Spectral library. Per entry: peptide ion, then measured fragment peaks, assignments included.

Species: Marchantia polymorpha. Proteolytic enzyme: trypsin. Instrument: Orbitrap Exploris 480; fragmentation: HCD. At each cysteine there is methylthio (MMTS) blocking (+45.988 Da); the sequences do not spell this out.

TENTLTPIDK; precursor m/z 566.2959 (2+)
[120.081:7]
[129.054:25]
[129.102:17] (y1-H2O+)
[130.086:12] (y1-NH3+)
[131.070:69]
[136.075:3]
[140.070:18]
[141.065:3]
[147.113:16] (y1+)
[149.081:68]
[149.088:3]
[157.097:5]
[157.134:3]
[158.081:5]
[159.076:5]
[167.091:18]
[168.065:15]
[170.092:2]
[171.076:5]
[171.113:4]
[175.118:10]
[183.149:7] (internal PI-CO)
[185.092:15]
[185.165:19]
[186.076:3]
[187.071:3]
[187.096:9]
[187.144:2] (internal TL-CO)
[188.103:6] (internal NT-CO)
[197.129:4] (internal TL-H2O)
[198.087:6] (internal NT-H2O)
[199.072:4]
[201.123:7]
[203.102:100] (a2+)
[205.107:19]
[211.144:5] (internal PI)
[212.103:4]
[213.087:3] (b2-H2O+)
[213.160:5]
[215.139:7] (internal TL)
[216.098:15] (internal NT)
[223.117:21]
[226.082:3] (internal EN-H2O)
[226.118:4]
[231.097:55] (b2+)
[241.128:9]
[244.092:3] (internal EN)
[244.129:3] (y2-H2O+)
[261.132:3]
[262.139:31] (y2+)
[279.143:7]
[297.155:11]
[301.186:3]
[311.171:3] (internal NTL-H2O)
[312.192:4] (internal LTP)
[315.166:7]
[326.170:18] (internal PID)
[327.130:5] (b3-H2O+)
[329.182:4] (internal NTL)
[335.171:2]
[344.181:4]
[345.139:10] (b3+)
[353.180:3]
[371.191:4]
[375.224:7] (y3+)
[389.201:3]
[390.207:4]
[395.192:3]
[412.219:4]
[413.203:4]
[418.144:3]
[419.735:3]
[427.218:7] (internal TPID)
[428.177:5] (b4-H2O+)
[430.227:6] (internal NTLT)
[442.247:4] (y8-H2O++)
[442.742:4] (y8-NH3++)
[446.189:5] (b4+)
[454.265:7] (y4-H2O+)
[472.276:93] (y4+)
[492.182:4]
[514.252:3]
[522.288:3]
[524.238:3]
[529.200:6]
[529.295:5]
[541.260:3] (b5-H2O+)
[555.315:6] (y5-H2O+)
[557.289:3] (parent-H2O++)
[573.323:38] (y5+)
[644.291:3]
[668.398:4] (y6-H2O+)
[686.406:19] (y6+)
[787.455:16] (y7+)
[797.436:3]
[831.442:3]
[883.489:10] (y8-H2O+)
[884.470:11] (y8-NH3+)
[901.497:39] (y8+)
[918.451:10]
How sure: 0.99

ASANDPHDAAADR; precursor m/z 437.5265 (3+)
[122.004:9]
[129.102:13]
[130.086:17]
[131.081:78] (a2+)
[141.066:18] (b2-H2O+)
[143.438:9]
[147.113:9]
[158.092:11] (y1-NH3+)
[159.076:38] (b2+)
[166.061:11]
[175.119:40] (y1+)
[190.910:9]
[207.123:10] (internal PH-CO)
[212.102:11] (b3-H2O+)
[235.119:30] (internal PH)
[278.387:9]
[301.114:9] (internal AND)
[378.174:85] (y7++)
[383.168:12]
[388.145:9] (internal SAND)
[417.695:9] (y8-H2O++)
[426.701:100] (y8++)
[432.220:24] (y4+)
[471.565:8]
[503.257:43] (y5+)
[618.284:87] (y6+)
[620.273:14] (y12++)
[635.625:10]
[732.358:10]
[755.342:40] (y7+)
[841.125:9]
[852.395:50] (y8+)
[967.415:11] (y9+)
How sure: 0.99